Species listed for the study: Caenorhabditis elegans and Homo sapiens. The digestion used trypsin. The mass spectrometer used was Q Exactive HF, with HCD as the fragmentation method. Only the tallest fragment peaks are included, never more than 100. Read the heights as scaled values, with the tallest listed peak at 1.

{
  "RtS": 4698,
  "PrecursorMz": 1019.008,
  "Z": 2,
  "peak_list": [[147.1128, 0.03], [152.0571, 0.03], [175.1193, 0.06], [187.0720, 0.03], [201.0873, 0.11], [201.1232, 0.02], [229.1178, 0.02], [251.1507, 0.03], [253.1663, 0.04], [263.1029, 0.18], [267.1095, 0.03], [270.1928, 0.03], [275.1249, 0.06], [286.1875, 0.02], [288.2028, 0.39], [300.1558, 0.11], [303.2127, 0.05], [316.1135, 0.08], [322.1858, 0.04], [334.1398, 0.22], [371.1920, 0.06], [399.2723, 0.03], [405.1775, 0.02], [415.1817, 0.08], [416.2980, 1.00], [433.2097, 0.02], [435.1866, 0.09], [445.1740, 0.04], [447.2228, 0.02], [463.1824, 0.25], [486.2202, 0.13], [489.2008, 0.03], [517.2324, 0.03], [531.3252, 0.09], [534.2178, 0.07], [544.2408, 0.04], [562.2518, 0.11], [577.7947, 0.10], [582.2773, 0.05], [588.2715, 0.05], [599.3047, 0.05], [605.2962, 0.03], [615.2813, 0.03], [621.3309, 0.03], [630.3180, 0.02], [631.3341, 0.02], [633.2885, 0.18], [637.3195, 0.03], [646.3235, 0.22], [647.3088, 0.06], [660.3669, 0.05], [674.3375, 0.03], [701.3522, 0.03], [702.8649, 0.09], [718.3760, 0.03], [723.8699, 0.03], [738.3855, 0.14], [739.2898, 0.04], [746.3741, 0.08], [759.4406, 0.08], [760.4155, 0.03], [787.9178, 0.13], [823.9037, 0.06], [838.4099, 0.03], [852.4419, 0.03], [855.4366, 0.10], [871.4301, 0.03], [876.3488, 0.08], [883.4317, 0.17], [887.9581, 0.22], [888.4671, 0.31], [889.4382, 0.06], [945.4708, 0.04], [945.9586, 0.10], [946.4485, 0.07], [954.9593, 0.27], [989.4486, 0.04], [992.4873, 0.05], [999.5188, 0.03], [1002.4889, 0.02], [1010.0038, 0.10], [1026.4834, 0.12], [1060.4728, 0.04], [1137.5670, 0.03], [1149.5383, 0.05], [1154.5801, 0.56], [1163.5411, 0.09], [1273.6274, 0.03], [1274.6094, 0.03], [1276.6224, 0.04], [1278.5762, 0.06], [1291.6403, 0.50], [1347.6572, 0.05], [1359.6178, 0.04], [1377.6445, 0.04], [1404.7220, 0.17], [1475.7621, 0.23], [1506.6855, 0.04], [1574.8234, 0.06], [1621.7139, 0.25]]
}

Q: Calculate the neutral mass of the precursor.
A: 2036.001 Da [(m/z − 1.00728) × 2].

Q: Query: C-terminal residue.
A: It is lysine (K).

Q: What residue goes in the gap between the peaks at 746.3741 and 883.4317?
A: They sit 137.0576 apart, and that matches histidine (H) (residue mass 137.0589).

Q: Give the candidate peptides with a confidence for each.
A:
* FDAEVALHHEEVEDLRK, 99%

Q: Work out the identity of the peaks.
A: y(1) at 147.1128, internal DA at 187.0720, internal AE at 201.0873, internal EV-CO at 201.1232, internal EV at 229.1178, internal LH at 251.1507, b(2) at 263.1029, internal HE at 267.1095, internal LR at 270.1928, internal HH at 275.1249, y(2)-NH3 at 286.1875, internal AEV at 300.1558, y(2) at 303.2127, internal DAE at 316.1135, internal ALH at 322.1858, b(3) at 334.1398, internal AEVA at 371.1920, y(3)-NH3 at 399.2723, internal DAEV at 415.1817, y(3) at 416.2980, b(8)-H2O²⁺ at 433.2097, a(4) at 435.1866, b(4)-H2O at 445.1740, b(4) at 463.1824, y(4) at 531.3252, b(5)-H2O at 544.2408, b(5) at 562.2518, y(9)²⁺ at 577.7947, a(6) at 605.2962, b(6)-H2O at 615.2813, b(6) at 633.2885, y(10)-H2O²⁺ at 637.3195, y(10)²⁺ at 646.3235, y(5) at 660.3669, y(11)²⁺ at 702.8649, a(7) at 718.3760, y(12)²⁺ at 738.3855, b(7) at 746.3741, y(6) at 759.4406, y(13)²⁺ at 787.9178, y(14)²⁺ at 852.4419, a(8) at 855.4366, b(8) at 883.4317, y(15)²⁺ at 887.9581, y(15)²⁺ iso1 at 888.4671, y(16)²⁺ at 945.4708, b(16)²⁺ at 945.9586, y(8)-H2O at 999.5188, b(9)-H2O at 1002.4889, parent-H2O²⁺ at 1010.0038, b(10) at 1149.5383, y(9) at 1154.5801, y(10)-H2O at 1273.6274, y(10)-NH3 at 1274.6094, b(11) at 1278.5762, y(10) at 1291.6403, b(12) at 1377.6445, y(11) at 1404.7220, y(12) at 1475.7621, b(13) at 1506.6855, y(13) at 1574.8234, b(14) at 1621.7139

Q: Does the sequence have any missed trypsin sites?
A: Number missed: 1, directly after R16.

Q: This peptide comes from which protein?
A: Paramyosin (unc-15, P10567, Caenorhabditis elegans), residues 302 to 318.

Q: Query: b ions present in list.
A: b2, b3, b4, b5, b6, b7, b8, b10, b11, b12, b13, b14 and b16.

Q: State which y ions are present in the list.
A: y1, y2, y3, y4, y5, y6, y9, y10, y11, y12, y13, y14, y15 and y16.